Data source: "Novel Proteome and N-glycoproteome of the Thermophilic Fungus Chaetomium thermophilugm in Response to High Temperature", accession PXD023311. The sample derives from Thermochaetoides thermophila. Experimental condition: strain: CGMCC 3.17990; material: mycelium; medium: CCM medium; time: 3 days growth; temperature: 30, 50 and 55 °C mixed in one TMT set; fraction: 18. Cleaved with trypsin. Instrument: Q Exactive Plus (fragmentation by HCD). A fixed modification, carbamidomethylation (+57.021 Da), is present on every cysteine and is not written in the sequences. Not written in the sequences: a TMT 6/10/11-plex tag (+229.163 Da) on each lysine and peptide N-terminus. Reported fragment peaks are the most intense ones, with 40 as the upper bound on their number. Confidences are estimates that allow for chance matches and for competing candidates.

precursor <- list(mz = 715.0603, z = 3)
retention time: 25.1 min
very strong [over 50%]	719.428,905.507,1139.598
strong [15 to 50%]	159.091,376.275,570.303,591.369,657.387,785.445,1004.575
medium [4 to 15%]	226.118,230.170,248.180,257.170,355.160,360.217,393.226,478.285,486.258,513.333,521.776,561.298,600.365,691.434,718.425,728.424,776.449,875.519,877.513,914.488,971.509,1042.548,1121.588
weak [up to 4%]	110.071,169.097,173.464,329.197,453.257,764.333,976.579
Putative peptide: TFIQWVPAGEGAGSHK
Confidence: 99%
Chemical formula: C93[13C]8H153N23[15N]2O26
Share of listed intensity explained: 93%
Cleavages seen: 14 of 15
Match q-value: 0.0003
Protein: glutamine--tRNA ligase (CTHT_0030930, G0S470)
Residues: 535-550
Organism: Chaetomium thermophilum
Precursor neutral mass: 2142.159 Da
Annotation:
719.428 b4
1139.598 y10
905.507 b5
159.091 imm W
570.303 y10 2+
1004.575 b6
591.369 b3
657.387 y4
785.445 y6
376.275 y1
971.509 y8
513.333 y2
478.285 b2
486.258 y8 2+
877.513 a5
230.170 tag ion
1042.548 y9
393.226 y6 2+
600.365 y3
728.424 y5
257.170 y2 2+
355.160 internal PAGE
1121.588 y10-H2O
561.298 y10-H2O 2+
521.776 y9 2+
914.488 y7
226.118 internal PAG
691.434 a4
976.579 a6
329.197 y4 2+
169.097 internal PA
110.071 imm H